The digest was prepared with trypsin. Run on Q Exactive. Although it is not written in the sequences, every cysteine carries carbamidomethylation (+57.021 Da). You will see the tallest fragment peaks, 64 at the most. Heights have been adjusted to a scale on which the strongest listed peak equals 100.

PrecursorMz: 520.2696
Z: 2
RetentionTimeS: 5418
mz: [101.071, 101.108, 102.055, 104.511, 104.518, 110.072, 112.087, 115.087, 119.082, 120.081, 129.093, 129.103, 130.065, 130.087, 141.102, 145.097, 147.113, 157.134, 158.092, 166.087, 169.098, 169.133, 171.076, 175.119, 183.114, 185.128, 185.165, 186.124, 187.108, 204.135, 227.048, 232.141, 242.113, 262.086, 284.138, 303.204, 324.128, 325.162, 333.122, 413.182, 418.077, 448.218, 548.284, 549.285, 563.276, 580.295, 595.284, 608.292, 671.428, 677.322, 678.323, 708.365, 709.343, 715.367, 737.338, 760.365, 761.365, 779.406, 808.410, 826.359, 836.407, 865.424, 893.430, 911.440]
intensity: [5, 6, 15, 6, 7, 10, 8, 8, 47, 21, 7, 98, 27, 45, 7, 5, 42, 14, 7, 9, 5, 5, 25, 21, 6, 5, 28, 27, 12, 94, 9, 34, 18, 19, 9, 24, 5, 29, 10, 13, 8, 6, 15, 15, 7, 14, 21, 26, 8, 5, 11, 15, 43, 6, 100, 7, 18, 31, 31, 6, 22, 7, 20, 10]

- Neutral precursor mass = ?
  It comes to 1038.525 Da, via (m/z − 1.00728) × 2.

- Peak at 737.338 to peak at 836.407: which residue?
  Observed difference: 99.069. Matching residue: valine (V). Residue mass: 99.068.

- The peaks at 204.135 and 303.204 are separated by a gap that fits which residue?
  The observed gap, 99.069, agrees with the residue mass of valine (V), 99.068.

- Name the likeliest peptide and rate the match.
  - (-17.03)-QGRPWEVGK (99%)

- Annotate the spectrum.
  101.071 Imm-Q | 101.108 Imm-K | 102.055 Imm-E | 112.087 Imm-R-NH3 | 129.103 y1-H2O | 130.087 y1-NH3 | 147.113 y1 | 186.124 y2-H2O | 187.108 y2-NH3 | 204.135 y2 | 303.204 y3 | 325.162 b3 | 413.182 int. PWE | 608.292 b5 | 709.343 a6 | 737.338 b6 | 808.410 a7 | 836.407 b7 | 893.430 b8
Probable second peptide in the scan: TCALFTDGR [z=2] - 175.119 y1 | 232.141 y2 | 262.086 b2 | 333.122 b3 | 448.218 y4 | 595.284 y5 | 708.365 y6 | 779.406 y7